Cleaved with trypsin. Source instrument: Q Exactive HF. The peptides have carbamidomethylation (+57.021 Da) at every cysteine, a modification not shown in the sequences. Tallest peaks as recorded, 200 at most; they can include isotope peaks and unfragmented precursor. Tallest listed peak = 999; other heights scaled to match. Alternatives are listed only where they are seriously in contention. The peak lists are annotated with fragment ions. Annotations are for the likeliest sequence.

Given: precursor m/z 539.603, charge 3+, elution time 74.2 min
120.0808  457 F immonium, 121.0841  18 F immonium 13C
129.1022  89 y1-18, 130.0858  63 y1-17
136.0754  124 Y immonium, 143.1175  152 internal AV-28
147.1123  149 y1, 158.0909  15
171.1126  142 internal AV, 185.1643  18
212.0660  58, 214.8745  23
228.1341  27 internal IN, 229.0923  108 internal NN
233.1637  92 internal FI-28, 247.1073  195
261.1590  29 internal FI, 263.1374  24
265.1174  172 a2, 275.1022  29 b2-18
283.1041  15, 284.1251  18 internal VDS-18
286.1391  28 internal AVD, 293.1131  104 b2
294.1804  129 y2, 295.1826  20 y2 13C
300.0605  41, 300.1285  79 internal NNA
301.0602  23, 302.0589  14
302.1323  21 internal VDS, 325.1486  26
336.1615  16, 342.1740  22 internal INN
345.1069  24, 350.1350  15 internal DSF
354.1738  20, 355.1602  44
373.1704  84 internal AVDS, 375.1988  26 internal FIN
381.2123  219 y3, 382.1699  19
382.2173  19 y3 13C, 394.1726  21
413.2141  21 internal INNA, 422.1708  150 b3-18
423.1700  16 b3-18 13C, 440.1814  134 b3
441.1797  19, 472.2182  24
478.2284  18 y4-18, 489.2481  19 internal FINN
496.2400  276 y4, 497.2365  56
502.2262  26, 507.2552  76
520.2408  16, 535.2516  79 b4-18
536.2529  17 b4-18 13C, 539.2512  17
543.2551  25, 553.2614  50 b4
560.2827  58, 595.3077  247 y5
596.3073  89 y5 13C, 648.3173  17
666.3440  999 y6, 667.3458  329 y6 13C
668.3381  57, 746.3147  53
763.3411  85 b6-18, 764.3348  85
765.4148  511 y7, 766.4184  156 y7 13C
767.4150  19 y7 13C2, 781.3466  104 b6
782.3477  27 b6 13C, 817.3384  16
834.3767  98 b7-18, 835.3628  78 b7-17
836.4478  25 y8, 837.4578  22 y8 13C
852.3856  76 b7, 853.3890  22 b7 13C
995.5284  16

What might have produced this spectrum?
1) EYFINNAVAVDSFK (confidence 0.99)

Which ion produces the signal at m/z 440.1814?
That peak, m/z 440.1814, is b3: the first 3 residues (EYF), charge 1+.

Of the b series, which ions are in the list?
b2, b3, b4, b6 and b7.

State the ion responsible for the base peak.
At m/z 666.3440: y6, corresponding to the last 6 residues (AVDSFK), charge 1+.

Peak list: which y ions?
y1, y2, y3, y4, y5, y6, y7 and y8.